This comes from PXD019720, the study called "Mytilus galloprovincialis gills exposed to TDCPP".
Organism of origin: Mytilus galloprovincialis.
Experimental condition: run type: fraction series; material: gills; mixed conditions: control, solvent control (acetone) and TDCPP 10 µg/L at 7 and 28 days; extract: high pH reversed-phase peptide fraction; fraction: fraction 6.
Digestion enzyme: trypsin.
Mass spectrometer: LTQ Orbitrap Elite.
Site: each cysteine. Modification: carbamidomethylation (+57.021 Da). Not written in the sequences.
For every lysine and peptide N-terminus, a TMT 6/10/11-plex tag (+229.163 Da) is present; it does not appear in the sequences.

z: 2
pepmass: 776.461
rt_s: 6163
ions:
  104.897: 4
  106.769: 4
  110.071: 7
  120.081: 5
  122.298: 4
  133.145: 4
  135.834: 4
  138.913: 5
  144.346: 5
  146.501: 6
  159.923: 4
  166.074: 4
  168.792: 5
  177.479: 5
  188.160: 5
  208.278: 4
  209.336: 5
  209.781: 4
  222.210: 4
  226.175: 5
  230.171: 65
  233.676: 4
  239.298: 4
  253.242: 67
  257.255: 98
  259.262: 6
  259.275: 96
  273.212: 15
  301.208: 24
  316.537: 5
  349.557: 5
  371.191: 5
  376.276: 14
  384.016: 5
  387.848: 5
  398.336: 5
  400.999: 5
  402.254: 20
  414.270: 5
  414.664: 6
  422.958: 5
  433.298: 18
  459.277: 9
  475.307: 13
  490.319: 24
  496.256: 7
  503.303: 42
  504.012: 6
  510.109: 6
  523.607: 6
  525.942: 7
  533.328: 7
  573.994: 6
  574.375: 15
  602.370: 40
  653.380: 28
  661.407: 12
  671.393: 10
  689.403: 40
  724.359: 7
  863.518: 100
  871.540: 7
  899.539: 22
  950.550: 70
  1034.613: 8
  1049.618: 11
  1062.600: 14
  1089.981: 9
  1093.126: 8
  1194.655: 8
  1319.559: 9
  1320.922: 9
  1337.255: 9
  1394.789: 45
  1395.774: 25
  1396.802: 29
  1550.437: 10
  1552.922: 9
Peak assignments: whole tag = 230.171; a1+ = 273.212; b1+ = 301.208; y1+ = 376.276; b2+ = 402.254; y2+ = 433.298; a3+ = 475.307; y3+ = 490.319; b3+ = 503.303; a4+ = 574.375; b4+ = 602.370; y4+ = 653.380; a5+ = 661.407; b5-H2O+ = 671.393; b5+ = 689.403; y6+ = 863.518; a7+ = 871.540; b7+ = 899.539; y7+ = 950.550; a8+ = 1034.613; y8+ = 1049.618; b8+ = 1062.600
Shortlist:
1) ATTVSPLYGGK	confident, 99%
Calculated monoisotopic mass: 1550.9074 Da
Intensity explained: 49%
Bond coverage: 9 of 10
Protein: Uncharacterized protein (MGAL_10B029061, A0A8B6CEW4)
Residues: 227-237
Organism: Mytilus galloprovincialis
Measured neutral mass: 1550.907 Da
Residues the ladder does not order: P6-L7